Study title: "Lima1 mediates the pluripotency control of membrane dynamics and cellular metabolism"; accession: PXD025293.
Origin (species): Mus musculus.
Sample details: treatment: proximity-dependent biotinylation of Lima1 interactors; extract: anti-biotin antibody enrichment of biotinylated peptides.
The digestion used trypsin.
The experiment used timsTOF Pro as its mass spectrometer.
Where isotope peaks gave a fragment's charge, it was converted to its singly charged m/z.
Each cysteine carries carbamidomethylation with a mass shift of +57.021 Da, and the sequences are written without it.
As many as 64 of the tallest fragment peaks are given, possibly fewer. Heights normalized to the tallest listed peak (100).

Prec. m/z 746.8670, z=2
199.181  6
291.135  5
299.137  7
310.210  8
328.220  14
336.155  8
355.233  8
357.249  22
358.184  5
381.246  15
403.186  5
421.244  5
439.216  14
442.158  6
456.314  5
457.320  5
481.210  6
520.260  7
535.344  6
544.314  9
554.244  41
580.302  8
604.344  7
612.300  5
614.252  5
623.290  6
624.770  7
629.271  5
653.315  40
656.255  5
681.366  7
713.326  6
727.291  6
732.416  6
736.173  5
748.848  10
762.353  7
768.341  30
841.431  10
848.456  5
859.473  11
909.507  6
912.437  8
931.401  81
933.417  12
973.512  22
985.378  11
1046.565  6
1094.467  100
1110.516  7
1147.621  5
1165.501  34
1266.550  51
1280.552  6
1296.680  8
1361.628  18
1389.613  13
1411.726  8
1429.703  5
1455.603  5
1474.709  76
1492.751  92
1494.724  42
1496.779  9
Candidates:
- LLTAYYDVDYEK (prob. 99%)
Mods: none | Molecular formula: C70H101N13O23 | Calculated mass: 1491.7133 Da | Precursor error: +4.1 ppm | Matched intensity: 47% | Bonds covered: 8 of 11 | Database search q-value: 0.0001 | Organism: Mus musculus | Observed mass: 1491.719 Da | Peptide ends: one end was not made by the enzyme | Stretches of unproven order: Y10-K12
Matched peaks:
  439.216 y3
  554.244 y4
  653.315 y5
  768.341 y6
  931.401 y7
  1094.467 y8
  1165.501 y9
  1266.550 y10
  328.220 b3
  624.770 y10-18(2+)
  1361.628 y11-18
  310.210 b3-18
  381.246 b4-18
  544.314 b5-18
  199.181 a2
  336.155 int. TAY
  442.158 int. YYD